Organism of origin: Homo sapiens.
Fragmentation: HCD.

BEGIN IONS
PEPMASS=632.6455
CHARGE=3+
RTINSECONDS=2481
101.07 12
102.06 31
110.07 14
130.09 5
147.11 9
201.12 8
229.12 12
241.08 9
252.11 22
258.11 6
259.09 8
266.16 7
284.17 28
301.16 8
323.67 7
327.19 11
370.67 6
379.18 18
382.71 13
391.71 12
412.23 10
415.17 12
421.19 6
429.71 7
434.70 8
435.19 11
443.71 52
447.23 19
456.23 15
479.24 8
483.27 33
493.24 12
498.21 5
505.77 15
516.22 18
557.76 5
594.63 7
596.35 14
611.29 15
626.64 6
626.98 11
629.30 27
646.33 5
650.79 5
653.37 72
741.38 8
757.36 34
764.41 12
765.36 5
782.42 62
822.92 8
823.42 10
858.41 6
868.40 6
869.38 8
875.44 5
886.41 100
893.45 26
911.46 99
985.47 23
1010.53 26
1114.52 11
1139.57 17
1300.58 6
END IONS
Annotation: 101.07 -> imm. Q, 102.06 -> imm. E, 110.07 -> imm. H, 130.09 -> y1-NH3, 147.11 -> y1, 201.12 -> int(EV-CO), 229.12 -> int(EV), 241.08 -> int(EE-H2O), 252.11 -> b3, 258.11 -> int(QE), 259.09 -> int(EE), 266.16 -> y2-H2O, 284.17 -> y2, 327.19 -> y6++, 370.67 -> b7-NH3++, 379.18 -> b7++, 382.71 -> y7-H2O++, 391.71 -> y7++, 412.23 -> y3, 415.17 -> b4, 434.70 -> b8-H2O++, 435.19 -> b8-NH3++, 443.71 -> b8++, 447.23 -> y8-H2O++, 456.23 -> y8++, 483.27 -> y4, 493.24 -> b9++, 498.21 -> b5-H2O, 505.77 -> y9++, 516.22 -> b5, 557.76 -> b10++, 594.63 -> y15+++, 596.35 -> y5, 611.29 -> b6-H2O, 626.64 -> prec-H2O+++, 626.98 -> prec-NH3+++, 629.30 -> b6, 650.79 -> b12++, 653.37 -> y6, 741.38 -> y13++, 757.36 -> b7, 764.41 -> y7-H2O, 782.42 -> y7, 822.92 -> y14++, 823.42 -> y14++ isotope, 858.41 -> a8, 868.40 -> b8-H2O, 869.38 -> b8-NH3, 886.41 -> b8, 893.45 -> y8-H2O, 911.46 -> y8, 985.47 -> b9, 1010.53 -> y9, 1114.52 -> b10, 1139.57 -> y10, 1300.58 -> b12
ID: GGHYTLQEVEEGLAQHK (confidence 99%)
Modifications: none | Formula: C82H126N24O28 | Share of listed intensity explained: 95% | Taxon: Homo sapiens